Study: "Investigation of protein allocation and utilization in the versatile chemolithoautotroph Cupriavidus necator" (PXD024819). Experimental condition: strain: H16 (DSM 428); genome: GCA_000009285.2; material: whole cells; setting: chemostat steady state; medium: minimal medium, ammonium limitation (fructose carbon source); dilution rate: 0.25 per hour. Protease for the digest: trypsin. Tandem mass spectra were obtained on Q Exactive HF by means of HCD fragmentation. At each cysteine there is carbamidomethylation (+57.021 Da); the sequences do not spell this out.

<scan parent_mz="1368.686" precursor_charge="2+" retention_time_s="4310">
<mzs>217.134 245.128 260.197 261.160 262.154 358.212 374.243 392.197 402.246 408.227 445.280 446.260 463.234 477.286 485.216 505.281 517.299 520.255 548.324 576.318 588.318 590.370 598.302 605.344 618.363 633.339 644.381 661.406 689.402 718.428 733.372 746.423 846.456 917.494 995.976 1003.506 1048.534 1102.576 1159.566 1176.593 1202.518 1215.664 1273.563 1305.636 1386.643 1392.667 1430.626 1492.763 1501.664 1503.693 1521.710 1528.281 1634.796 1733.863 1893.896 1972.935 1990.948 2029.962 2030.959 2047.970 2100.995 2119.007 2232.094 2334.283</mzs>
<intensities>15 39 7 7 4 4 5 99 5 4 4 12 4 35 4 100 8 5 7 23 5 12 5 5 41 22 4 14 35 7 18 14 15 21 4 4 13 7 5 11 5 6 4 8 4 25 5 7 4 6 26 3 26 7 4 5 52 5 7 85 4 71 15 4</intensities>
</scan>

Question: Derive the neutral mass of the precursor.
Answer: M = (m/z − 1.00728) × 2 = 2735.357 Da.

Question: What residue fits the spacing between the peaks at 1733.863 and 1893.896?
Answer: A residue mass of 160.031, that of cysteine (C) with carbamidomethylation, matches the observed gap of 160.033.

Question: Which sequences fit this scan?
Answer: PFFLIAGPCVIESEQMALDTAGELK 99%

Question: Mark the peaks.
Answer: 505.28 (b4), 392.20 (b3), 2047.97 (y19), 2119.01 (b19), 1990.95 (y18), 618.36 (b5), 245.13 (b2), 689.40 (b6), 477.29 (a4), 1634.80 (y15), 1521.71 (y14), 1392.67 (y13), 917.49 (y9), 733.37 (y7), 846.46 (y8), 2232.09 (y21), 217.13 (a2), 746.42 (b7), 661.41 (a6), 1048.53 (y10), 590.37 (a5), 446.26 (y4), 1176.59 (y11), 517.30 (y5), 1305.64 (y12), 718.43 (a7), 261.16 (internal FL), 1102.58 (b10), 1733.86 (y16), 260.20 (y2), 2030.96 (y19-H2O isotope), 1215.66 (b11), 1503.69 (y14-H2O), 374.24 (internal FLI), 1972.94 (y18-H2O), 1159.57 (y11-NH3), 2029.96 (y19-H2O), 1893.90 (y17), 1003.51 (b9), 995.98 (y18^2), 445.28 (internal FLIA), 408.23 (internal FFL), 2101.00 (b19-H2O)